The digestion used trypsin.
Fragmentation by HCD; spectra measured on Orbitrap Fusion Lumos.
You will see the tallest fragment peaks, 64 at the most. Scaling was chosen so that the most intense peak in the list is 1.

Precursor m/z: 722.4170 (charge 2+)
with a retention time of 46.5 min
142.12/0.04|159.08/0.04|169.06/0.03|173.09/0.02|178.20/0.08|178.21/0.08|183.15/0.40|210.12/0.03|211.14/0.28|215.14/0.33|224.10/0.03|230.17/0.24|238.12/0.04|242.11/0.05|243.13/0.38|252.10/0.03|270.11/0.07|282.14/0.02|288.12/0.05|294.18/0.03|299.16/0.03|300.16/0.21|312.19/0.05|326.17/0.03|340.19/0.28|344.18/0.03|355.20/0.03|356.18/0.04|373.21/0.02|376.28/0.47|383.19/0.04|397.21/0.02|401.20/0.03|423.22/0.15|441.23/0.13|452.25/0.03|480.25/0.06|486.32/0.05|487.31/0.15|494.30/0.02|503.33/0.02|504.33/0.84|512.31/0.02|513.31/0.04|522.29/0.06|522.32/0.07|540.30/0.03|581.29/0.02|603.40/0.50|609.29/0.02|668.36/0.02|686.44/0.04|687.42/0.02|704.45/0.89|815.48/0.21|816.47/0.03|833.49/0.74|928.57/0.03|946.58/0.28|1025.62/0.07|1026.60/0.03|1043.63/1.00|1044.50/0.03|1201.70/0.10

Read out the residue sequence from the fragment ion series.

The 2+ precursor ion, m/z 722.4170, has neutral mass 1442.819 Da.

The y ions, taken from the C-terminus, build up from water plus a proton (19.018):
y1 376.28: +357.26 = K(+229.16)
y2 504.33: +128.05 = Q
y3 603.40: +99.07 = V
y4 704.45: +101.05 = T
y5 833.49: +129.04 = E
y6 946.58: +113.09 = L/I
y7 1043.63: +97.05 = P
y9 1201.70: +158.07 = a gap that fits A + S, or G + T (order open)
Whole peptide (MH+) minus the last y ion: 242.13 = a gap that fits E + L/I (order open)

b ladder as read from the N-terminus, with a proton (1.007) as the base:
b2 243.13: +242.12 = a gap that fits E + L/I (order open)
b3 300.16: +57.03 = G
b4 401.20: +101.04 = T

From these steps alone: <gap 242.12>GTPLETVQK[TMT6plex]. L = Leu or Ile.

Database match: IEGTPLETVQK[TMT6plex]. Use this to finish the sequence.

Gap 242.12 -> IE (242.127)
Its calculated mass is 1442.818 Da, and the precursor gives 1442.819.

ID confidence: 99%
Peak identities: {"376.28": "y1", "504.33": "y2", "603.40": "y3", "704.45": "y4", "833.49": "y5", "946.58": "y6", "1043.63": "y7", "522.32": "y7++", "1201.70": "y9", "243.13": "b2", "300.16": "b3", "401.20": "b4", "486.32": "y2-H2O", "487.31": "y2-NH3", "686.44": "y4-H2O", "687.42": "y4-NH3", "815.48": "y5-H2O", "816.47": "y5-NH3", "928.57": "y6-H2O", "1025.62": "y7-H2O", "1026.60": "y7-NH3", "513.31": "y7-H2O++", "282.14": "b3-H2O", "383.19": "b4-H2O", "480.25": "b5-H2O", "215.14": "a2", "373.21": "a4", "159.08": "int GT", "183.15": "int PL-CO", "211.14": "int PL", "270.11": "int EGT-H2O", "288.12": "int EGT", "294.18": "int TPL-H2O", "312.19": "int TPL", "326.17": "int LET-H2O", "340.19": "int PLE", "344.18": "int LET", "441.23": "int TPLE", "540.30": "int PLETV", "668.36": "int PLETVQ", "230.17": "whole tag"}